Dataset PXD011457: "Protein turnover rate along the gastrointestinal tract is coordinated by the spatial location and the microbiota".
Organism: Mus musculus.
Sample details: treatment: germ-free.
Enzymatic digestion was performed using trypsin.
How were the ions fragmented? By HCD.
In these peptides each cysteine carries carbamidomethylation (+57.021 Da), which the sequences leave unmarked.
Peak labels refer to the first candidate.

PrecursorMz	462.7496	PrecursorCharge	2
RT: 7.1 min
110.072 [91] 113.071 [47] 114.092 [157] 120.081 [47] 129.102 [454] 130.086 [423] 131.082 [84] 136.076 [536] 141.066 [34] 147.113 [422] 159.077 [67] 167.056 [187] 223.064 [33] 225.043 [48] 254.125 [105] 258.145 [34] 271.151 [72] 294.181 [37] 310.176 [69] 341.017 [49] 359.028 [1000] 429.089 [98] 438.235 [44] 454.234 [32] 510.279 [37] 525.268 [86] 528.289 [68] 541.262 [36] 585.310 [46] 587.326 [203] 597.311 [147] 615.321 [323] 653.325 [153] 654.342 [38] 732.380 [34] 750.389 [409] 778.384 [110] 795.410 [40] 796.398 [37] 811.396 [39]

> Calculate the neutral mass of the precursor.
(m/z − 1.00728) × 2 = 923.485 Da.

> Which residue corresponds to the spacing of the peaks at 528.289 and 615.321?
The gap equals 87.032 and corresponds to serine (S), which has a residue mass of 87.032.

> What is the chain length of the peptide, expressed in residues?
8 amino acid residues.

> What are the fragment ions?
147.113 y(1); 310.176 y(2); 541.262 y(5); 654.342 y(6); 271.151 b(2); 528.289 b(5); 615.321 b(6); 778.384 b(7); 129.102 y(1)-H2O; 130.086 y(1)-NH3; 254.125 b(2)-NH3; 510.279 b(5)-H2O; 597.311 b(6)-H2O; 587.326 a(6); 750.389 a(7); 454.234 precursor-NH3(2+); 258.145 int. IGS; 136.076 immonium Y

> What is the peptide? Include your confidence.
NRIGSSYK
Certainty: near certain, 99%
Other possibilities: none close

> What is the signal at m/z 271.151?
At m/z 271.151: b(2), corresponding to the first 2 residues (NR), charge 1+.

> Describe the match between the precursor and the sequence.
Since the calculated m/z is 462.7485, the error works out to +2.3 ppm.

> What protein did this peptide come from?
Hephaestin (Heph, Q9Z0Z4), residues 67 to 74.